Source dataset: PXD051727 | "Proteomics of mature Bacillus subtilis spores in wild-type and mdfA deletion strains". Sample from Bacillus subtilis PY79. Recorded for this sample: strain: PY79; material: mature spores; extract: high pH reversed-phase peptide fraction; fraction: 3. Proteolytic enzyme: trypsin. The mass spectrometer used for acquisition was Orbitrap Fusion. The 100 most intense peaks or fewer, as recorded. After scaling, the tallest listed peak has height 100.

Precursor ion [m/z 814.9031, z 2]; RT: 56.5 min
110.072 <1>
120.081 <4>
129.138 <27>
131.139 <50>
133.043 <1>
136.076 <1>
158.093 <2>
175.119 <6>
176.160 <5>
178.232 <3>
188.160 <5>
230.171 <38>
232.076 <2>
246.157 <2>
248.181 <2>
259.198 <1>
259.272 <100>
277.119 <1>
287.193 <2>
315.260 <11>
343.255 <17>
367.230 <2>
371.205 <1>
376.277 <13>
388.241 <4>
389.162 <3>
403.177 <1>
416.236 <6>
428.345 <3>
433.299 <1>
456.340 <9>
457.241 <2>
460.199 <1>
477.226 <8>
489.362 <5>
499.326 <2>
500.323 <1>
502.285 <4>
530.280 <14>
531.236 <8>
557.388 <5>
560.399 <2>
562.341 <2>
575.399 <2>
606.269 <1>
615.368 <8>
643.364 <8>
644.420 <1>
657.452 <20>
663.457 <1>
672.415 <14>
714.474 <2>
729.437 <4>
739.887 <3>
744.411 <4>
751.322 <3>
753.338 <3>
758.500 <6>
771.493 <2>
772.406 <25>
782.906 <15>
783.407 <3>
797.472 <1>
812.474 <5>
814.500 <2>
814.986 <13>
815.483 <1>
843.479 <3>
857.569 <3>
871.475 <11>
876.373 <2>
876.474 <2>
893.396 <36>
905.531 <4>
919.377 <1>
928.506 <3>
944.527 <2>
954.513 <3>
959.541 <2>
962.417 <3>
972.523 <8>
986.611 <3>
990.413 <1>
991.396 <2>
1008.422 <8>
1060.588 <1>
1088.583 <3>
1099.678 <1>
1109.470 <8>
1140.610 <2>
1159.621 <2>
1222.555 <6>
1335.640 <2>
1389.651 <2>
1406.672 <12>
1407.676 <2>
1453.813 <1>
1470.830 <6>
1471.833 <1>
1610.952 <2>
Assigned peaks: y1 175.119, y2 246.157, y4 477.226, y5 606.269, y6 753.338, b1 343.255, b2 456.340, b3 557.388, b4 672.415, b5 729.437, b6 876.474, y1-NH3 158.093, y3-NH3 389.162, y4-NH3 460.199, y8-CH4SO 893.396, y9-CH4SO 1008.422, y10-CH4SO 1109.470, y11-CH4SO 1222.555, b6-CH4SO 812.474, b7-CH4SO 959.541, b8-CH4SO 1088.583, b9-CH4SO 1159.621, a1 315.260, a2 428.345, a4 644.420, prec-CH4SO 2+ 782.906, immonium F 120.081, immonium C(cam) 133.043, tag ion 230.171, reporter 129.138, reporter 131.139, prec-CH4SO 2+ 13C 783.407
Proposed sequence: [TMT6plex]-LITDGM[Oxidation]FEAC[Carbamidomethyl]AR [0.99]
Precursor mass error: +0.9 ppm; Matched intensity: 44%; Cleavages seen: 10 of 11; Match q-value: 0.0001; Protein: NAD-dependent malic enzyme 3 (malS, O34389); Taxon: Bacillus subtilis; Precursor neutral mass: 1627.792 Da
Probable co-eluting peptide: [TMT6plex]-GENIEVTPALK[TMT6plex], charge 2, m/z 814.99; its peaks: y1 376.277, b2 416.236, y2 489.362, b3 530.280, y3 560.399, b4 643.364, y4 657.452, y5 758.500, b5 772.406, y6 857.569, b6 871.475, b7 972.523, y7 986.611, b9 1140.610